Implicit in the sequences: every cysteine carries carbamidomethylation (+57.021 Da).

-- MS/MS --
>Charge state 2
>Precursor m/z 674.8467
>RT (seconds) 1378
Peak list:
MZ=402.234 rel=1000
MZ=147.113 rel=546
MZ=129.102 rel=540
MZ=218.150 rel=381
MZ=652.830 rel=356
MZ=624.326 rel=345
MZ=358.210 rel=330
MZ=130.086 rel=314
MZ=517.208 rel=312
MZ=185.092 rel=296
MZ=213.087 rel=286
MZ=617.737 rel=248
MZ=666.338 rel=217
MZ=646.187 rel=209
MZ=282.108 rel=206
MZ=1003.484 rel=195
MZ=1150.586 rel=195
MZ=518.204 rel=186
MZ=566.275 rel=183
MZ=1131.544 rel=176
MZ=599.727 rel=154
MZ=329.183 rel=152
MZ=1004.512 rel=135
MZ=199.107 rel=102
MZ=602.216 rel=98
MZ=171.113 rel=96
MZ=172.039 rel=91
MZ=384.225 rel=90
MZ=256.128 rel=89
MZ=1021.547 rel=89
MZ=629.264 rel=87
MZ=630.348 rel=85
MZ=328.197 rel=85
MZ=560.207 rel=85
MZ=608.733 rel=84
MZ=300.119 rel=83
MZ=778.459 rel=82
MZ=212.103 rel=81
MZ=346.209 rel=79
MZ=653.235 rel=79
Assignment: TPEQDRYLQAK, 99%
Modifications: none; Elemental formula: C58H93N17O20; Precursor mass error: +0.4 ppm; Explained intensity: 46%; Cleavages seen: 7 of 10; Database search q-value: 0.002; Protein: Snake venom metalloproteinase-disintegrin-like mocarhagin (Q10749); Measured neutral mass: 1347.679 Da; Cleavage: one end was not made by the enzyme
Fragment assignments:
- 129.102: y1-H2O
- 130.086: y1-NH3
- 147.113: y1
- 171.113: a2
- 199.107: b2
- 218.150: y2
- 328.197: y3-H2O
- 329.183: y3-NH3
- 346.209: y3
- 566.275: b9^2
- 624.326: y10^2
- 666.338: p-NH3^2
- 778.459: y6
- 1003.484: b8
- 1004.512: y8-NH3
- 1021.547: y8
- 1131.544: b9
- 1150.586: y9

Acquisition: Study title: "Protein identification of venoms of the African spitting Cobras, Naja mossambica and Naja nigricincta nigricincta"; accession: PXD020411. The study's record names Naja mossambica and Naja nigricincta nigricincta. The sample: material: venom; extract: unstained SDS-PAGE, in-gel trypsin digestion; method: DDA re-run with precursor exclusion list. For digestion, trypsin was used.